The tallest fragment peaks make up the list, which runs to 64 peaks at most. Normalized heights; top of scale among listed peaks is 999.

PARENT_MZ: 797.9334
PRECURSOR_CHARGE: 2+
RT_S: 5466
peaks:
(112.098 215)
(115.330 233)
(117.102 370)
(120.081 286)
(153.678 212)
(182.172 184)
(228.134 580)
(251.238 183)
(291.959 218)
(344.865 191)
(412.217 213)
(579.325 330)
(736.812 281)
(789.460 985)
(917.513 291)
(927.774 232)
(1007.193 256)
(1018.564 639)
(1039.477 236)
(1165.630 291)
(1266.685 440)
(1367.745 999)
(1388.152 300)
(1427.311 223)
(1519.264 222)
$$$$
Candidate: VQTTFTQPLYAGLR (favoured, 70%); or VQTTFTQPLYAGIR (outside chance, 30%)
The I/L forms fit the peaks equally well.
What each peak is for the leading candidate: 120.081 immonium F, 228.134 b2, 412.217 b4-H2O, 579.325 y5, 789.460 y7, 917.513 y8, 1018.564 y9, 1165.630 y10, 1266.685 y11, 1367.745 y12

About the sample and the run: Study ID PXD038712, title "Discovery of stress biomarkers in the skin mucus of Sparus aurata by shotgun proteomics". The sample comes from Sparus aurata. Conditions of this sample: material: skin mucus; treatment: hypoxia. Cleavage enzyme: trypsin. Instrument of acquisition: Q Exactive.